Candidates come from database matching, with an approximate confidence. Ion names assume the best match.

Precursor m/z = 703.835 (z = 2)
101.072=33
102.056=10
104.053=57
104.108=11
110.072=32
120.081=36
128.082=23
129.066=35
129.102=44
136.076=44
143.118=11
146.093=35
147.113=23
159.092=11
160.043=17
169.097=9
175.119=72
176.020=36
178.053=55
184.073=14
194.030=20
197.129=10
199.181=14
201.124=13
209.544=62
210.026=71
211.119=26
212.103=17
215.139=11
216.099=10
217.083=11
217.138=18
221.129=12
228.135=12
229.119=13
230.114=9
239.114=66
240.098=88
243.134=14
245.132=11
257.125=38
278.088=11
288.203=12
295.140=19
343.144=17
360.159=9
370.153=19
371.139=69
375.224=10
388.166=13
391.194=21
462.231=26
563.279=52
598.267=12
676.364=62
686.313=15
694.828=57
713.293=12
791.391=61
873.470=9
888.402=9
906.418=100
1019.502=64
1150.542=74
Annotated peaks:
175.119	y1
391.194	y3
462.231	y4
563.279	y5
676.364	y6
791.391	y7
906.418	y8
1019.502	y9
1150.542	y10
257.125	b2
388.166	b3
888.402	y8-H2O
239.114	b2-H2O
240.098	b2-NH3
370.153	b3-H2O
371.139	b3-NH3
598.267	b5-H2O
713.293	b6-H2O
101.072	a1
694.828	p-H2O++
197.129	int. LT-H2O
201.124	int. LD-CO
215.139	int. LT
217.083	int. SE
217.138	int. ML-CO
229.119	int. LD
245.132	int. ML
360.159	int. MLD
102.056	imm. E
104.053	imm. M
Candidate: QQMLDDLTASER
Assignment confidence: 99%
Matched intensity: 58%; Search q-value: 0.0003

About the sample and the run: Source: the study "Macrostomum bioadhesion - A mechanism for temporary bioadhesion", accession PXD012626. The material is from Macrostomum lignano. Sample conditions: strain: DV1; material: tail tissue; extract: deglycosylated. The digesting enzyme was trypsin. Note that the data were acquired on Q Exactive with HCD fragmentation.